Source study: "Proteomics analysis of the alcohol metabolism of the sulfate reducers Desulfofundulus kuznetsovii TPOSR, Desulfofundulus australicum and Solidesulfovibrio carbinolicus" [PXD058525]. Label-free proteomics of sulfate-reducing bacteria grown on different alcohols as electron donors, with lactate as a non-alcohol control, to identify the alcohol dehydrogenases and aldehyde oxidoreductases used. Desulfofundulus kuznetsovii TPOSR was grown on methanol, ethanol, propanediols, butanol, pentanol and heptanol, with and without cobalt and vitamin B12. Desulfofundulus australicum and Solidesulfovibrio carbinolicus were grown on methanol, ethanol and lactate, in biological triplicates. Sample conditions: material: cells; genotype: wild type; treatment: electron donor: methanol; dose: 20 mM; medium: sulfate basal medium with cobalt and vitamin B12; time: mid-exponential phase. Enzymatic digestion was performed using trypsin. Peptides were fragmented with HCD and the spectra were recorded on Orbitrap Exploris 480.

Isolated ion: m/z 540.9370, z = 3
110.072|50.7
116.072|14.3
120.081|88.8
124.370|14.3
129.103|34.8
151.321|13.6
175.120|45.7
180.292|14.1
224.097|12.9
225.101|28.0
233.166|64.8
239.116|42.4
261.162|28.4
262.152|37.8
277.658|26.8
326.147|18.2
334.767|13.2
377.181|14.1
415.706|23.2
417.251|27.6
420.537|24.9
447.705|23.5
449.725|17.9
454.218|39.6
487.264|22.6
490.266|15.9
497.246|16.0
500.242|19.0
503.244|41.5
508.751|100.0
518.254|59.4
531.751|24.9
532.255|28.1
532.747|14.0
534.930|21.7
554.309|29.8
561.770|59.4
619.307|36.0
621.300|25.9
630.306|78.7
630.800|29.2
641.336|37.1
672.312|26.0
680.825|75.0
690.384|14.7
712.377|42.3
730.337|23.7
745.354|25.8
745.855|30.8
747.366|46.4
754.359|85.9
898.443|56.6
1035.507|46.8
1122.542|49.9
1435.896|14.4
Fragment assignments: immonium H (110.072); immonium F (120.081); y1 (175.120); int(HS) (225.101); a2 (233.166); int(TH) (239.116); b2 (261.162); y4^2 (277.658); int(THS) (326.147); y3 (417.251); y11^3 (420.537); y8^2 (449.725); y12^3 (454.218); y13^3 (503.244); y9^2 (518.254); prec-H2O^3 (534.930); y4 (554.309); y10^2 (561.770); y11-H2O^2 (621.300); y11^2 (630.306); y5 (641.336); y12-NH3^2 (672.312); y12^2 (680.825); y6 (712.377); y13-H2O^2 (745.354); y13-NH3^2 (745.855); y13^2 (754.359); y8 (898.443); y9 (1035.507); y10 (1122.542)
Hits:
* IFTHSHGEASHIER (very high)
Share of listed intensity explained: 68% | Bond coverage: 11 of 13 | Residues whose order the peaks leave open: G7-E8, I12-E13